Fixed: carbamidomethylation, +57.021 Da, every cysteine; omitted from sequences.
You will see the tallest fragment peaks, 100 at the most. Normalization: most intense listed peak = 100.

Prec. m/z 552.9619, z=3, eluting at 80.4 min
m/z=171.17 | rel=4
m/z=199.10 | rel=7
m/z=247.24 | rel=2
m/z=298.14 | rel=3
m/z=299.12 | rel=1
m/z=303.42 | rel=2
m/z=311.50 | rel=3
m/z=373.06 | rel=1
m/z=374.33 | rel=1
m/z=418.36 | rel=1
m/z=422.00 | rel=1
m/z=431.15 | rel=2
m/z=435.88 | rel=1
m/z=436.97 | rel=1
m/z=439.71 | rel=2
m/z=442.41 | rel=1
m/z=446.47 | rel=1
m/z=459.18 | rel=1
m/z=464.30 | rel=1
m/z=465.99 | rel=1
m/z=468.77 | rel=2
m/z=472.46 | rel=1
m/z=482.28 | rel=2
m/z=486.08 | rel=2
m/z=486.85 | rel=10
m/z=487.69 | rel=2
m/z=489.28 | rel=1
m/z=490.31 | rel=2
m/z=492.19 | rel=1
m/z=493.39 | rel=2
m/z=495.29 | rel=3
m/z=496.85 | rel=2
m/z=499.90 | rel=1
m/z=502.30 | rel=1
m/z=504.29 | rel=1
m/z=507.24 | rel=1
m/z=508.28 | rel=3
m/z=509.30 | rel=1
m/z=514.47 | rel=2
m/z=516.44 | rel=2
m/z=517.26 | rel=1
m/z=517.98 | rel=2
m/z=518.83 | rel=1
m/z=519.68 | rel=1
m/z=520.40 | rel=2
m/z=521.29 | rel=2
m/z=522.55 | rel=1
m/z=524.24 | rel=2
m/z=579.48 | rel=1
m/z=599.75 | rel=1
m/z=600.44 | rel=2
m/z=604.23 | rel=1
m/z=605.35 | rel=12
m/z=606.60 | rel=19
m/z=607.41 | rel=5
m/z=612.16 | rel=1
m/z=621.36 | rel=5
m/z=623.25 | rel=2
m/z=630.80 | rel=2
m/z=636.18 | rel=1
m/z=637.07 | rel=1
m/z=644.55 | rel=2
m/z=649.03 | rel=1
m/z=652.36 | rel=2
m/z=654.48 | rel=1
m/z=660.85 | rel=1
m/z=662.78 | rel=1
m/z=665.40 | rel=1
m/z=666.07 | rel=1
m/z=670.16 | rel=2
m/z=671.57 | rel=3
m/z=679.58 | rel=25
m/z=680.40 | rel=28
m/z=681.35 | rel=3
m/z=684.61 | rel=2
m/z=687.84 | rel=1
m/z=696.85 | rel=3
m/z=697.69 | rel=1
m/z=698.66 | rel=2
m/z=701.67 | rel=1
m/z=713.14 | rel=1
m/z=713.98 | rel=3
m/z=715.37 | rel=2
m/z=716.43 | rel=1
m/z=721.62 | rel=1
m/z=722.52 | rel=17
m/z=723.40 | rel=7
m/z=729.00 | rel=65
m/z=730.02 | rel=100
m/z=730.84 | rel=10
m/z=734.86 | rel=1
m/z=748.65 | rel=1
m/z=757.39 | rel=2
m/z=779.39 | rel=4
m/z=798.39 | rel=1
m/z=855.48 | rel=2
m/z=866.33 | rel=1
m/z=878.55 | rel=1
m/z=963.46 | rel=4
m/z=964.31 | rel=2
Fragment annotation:
* 508.28 = y3
* 605.35 = y4
* 963.46 = y7
* 606.60 = y9++
* 680.40 = y10++
* 730.02 = y11++
* 779.39 = y12++
* 199.10 = b2
* 298.14 = b3
* 490.31 = y3-H2O
* 171.17 = a2
* 964.31 = y7 M+1
Rank 1: VVVFIK[Label:13C(6)15N(2)]PTCPYCR[Label:13C(6)15N(4)]
Estimated confidence: 99%
Mods: a heavy SILAC label on K6 and a heavy SILAC label on R13
Molecular formula: C63[13C]12H119N13[15N]6O18S2
Monoisotopic mass: 1655.8647 Da
Matched intensity: 41%
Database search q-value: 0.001
From protein: Glutaredoxin-1 (GLRX, P35754)
Position in protein: 15-27
Taxon: Homo sapiens
Neutral mass: 1655.864 Da
Order not shown by the fragments: I5-K6, P7-C9, Y11-R13

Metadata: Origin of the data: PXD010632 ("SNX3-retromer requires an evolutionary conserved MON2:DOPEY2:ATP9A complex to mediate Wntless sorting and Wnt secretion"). Organism(s): Homo sapiens. Experimental condition: strain: RPE-1; material: cell lysate; extract: GFP nanotrap immunoprecipitation; silac channels: GFP (light), GFP-SNX3 (medium), GFP-SNX12 (heavy). The digesting enzyme was trypsin. Note that the data were acquired on LTQ Orbitrap Velos with CID fragmentation. Fragment tolerance: 0.5 m/z.